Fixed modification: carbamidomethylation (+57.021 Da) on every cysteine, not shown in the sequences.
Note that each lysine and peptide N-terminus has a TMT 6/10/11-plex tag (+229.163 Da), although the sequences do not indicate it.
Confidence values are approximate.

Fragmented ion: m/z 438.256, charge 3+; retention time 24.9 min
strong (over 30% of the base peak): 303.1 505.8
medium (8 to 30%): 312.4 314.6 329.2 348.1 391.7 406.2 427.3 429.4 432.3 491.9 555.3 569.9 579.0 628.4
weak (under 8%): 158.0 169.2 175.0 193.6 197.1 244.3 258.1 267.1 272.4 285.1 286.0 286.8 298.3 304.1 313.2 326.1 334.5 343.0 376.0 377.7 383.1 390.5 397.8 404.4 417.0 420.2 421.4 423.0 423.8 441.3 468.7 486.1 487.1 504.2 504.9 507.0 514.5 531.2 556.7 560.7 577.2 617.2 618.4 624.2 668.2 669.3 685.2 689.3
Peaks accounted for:
m/z 505.8: b7(2+)
m/z 303.1: y2
m/z 628.4: y5
m/z 569.9: b8(2+)
m/z 314.6: y5(2+)
m/z 391.7: b5(2+)
m/z 555.3: b3-NH3
m/z 441.3: b6(2+)
m/z 531.2: y4
m/z 175.0: y1
Potential peptides:
1. REGLPVEQR	99%
Share of listed intensity explained: 46%; Backbone bonds with an ion: 5 of 8; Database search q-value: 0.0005; Measured neutral mass: 1311.746 Da; Order taken from the database: R1-L4

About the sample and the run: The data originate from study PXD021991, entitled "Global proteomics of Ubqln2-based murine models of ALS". Organisms in this study: Homo sapiens and Mus musculus. Experimental condition: material: hippocampus; tmt channels: Ubqln2 knockout and wild type littermates mixed; method: TMT10-plex SPS-MS3, Orbitrap Fusion; fraction: 8. Proteins were cut into peptides with trypsin. The experiment used CID for fragmentation. Fragment tolerance: 0.5 m/z.